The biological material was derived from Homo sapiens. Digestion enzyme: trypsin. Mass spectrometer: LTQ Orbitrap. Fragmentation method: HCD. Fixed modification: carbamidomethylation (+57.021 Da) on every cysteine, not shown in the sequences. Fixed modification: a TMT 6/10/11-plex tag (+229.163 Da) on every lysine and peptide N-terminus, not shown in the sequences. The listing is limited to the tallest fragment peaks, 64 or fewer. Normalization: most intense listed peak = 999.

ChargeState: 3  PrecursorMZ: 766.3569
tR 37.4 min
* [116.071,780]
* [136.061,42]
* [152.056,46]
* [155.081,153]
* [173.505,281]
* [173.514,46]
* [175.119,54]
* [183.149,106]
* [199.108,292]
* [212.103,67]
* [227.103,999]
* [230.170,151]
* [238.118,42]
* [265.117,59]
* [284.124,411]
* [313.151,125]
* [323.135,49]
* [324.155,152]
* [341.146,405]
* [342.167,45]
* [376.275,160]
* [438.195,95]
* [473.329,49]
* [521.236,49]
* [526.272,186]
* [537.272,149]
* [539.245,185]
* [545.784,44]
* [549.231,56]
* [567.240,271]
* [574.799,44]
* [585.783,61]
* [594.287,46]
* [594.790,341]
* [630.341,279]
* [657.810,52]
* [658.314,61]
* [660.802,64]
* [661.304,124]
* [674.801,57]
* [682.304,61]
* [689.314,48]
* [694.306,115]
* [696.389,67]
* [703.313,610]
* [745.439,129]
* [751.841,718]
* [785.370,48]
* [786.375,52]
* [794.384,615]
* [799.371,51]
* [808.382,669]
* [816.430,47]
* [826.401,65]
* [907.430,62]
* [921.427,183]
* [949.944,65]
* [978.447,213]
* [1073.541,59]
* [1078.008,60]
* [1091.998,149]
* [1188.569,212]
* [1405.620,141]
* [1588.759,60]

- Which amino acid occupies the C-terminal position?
  Proline, symbol P.

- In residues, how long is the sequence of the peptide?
  It contains 20 residues.

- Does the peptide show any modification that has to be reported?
  No, none.

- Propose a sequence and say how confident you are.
  1. REDVSAGEDCGPLPEGGPEP (confidence 99%)

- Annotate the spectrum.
  116.071 [y1]; 155.081 [int GP]; 212.103 [int GGP]; 227.103 [y2-H2O]; 230.170 [tag ion]; 284.124 [int PEG]; 324.155 [y3-H2O]; 341.146 [int PEGG]; 342.167 [y3]; 438.195 [y5-H2O]; 537.272 [b8 2+]; 567.240 [y6-H2O]; 585.783 [b9-H2O 2+]; 594.790 [b9 2+]; 630.341 [b3]; 674.801 [b10 2+]; 682.304 [y7]; 694.306 [b11-H2O 2+]; 703.313 [b11 2+]; 751.841 [b12 2+]; 799.371 [b13-H2O 2+]; 808.382 [b13 2+]; 921.427 [b15 2+]; 949.944 [b16 2+]; 978.447 [b17 2+]; 1073.541 [b8]; 1188.569 [b9]; 1405.620 [b11]

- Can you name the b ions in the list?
  b3, b8, b9, b10, b11, b12, b13, b15, b16 and b17.

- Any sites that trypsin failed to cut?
  The enzyme failed to cut after R1, giving a count of 1.